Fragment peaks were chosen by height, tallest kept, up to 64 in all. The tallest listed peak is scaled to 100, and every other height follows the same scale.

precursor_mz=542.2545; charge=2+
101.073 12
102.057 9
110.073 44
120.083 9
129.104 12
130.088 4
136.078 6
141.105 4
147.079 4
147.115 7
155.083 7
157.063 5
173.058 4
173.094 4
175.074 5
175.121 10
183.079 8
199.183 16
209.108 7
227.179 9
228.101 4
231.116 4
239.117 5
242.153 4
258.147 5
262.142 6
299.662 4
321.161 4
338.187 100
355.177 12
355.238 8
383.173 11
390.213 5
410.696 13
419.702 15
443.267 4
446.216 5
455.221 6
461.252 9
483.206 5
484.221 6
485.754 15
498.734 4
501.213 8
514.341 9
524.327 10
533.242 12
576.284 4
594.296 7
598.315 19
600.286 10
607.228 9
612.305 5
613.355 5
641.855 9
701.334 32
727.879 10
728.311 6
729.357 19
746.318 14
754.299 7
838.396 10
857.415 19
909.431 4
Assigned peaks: 175.121 -> y1 +R; 338.187 -> y2 +Y; 600.286 -> y4 +FD; 701.334 -> y5 +T; 838.396 -> y6 +H; 419.702 -> y6 2+; 909.431 -> y7 +A; 455.221 -> y7 2+; 498.734 -> y8 2+ +S; 175.074 -> b2 +SS; 383.173 -> b4 +AH; 484.221 -> b5 +T; 746.318 -> b7 +FD; 321.161 -> y2-NH3; 410.696 -> y6-H2O 2+; 446.216 -> y7-H2O 2+; 157.063 -> b2-H2O; 228.101 -> b3-H2O; 728.311 -> b7-H2O; 147.079 -> a2; 355.177 -> a4; 209.108 -> int AH; 239.117 -> int HT; 501.213 -> int HTFD; 110.073 -> imm. H; 120.083 -> imm. F; 136.078 -> imm. Y
Best candidate: SSAHTFDYR
Reliability: 99%
Modified residues: none | Chemical formula: C47H66N14O16 | Backbone bonds with an ion: 7 of 8 | Neutral mass: 1082.494 Da | Residues whose order the peaks leave open: F6-D7
Apparently also in the isolation window: ILQMHANTR (2+), giving 227.179 -> b2; 355.238 -> b3; 390.213 -> y3; 461.252 -> y4; 598.315 -> y5; 729.357 -> y6; 857.415 -> y7

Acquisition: Recorded for this sample: material: bacterial cells; medium: meat simulation medium; time: exponential growth phase. Protease: trypsin. Acquisition details: instrument Q Exactive HF-X, fragmentation HCD.